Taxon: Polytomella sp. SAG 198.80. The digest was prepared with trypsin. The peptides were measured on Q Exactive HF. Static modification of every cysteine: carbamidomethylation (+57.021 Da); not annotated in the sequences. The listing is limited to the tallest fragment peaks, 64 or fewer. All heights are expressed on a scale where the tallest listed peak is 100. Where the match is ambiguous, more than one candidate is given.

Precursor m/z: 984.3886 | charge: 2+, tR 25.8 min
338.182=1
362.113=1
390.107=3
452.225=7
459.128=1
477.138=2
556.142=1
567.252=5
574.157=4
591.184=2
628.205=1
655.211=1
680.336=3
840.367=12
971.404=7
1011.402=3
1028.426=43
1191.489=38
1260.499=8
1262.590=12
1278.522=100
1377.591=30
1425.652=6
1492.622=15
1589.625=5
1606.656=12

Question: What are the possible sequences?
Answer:
1) NSCNDVSYGMCIDNYR | almost certain, 99%

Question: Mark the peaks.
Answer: y2 (338.182), b3 (362.113), internal CND (390.107), y3 (452.225), b4-NH3 (459.128), internal SCND (477.138), y4 (567.252), b5-NH3 (574.157), b5 (591.184), y5 (680.336), y6 (840.367), y7 (971.404), y8-NH3 (1011.402), y8 (1028.426), y9 (1191.489), y10 (1278.522), y11 (1377.591), y12 (1492.622), y13-NH3 (1589.625), y13 (1606.656)

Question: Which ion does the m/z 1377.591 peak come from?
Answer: The identity of the m/z 1377.591 peak is y11: the last 11 residues (VSYGMCIDNYR), charge 1+.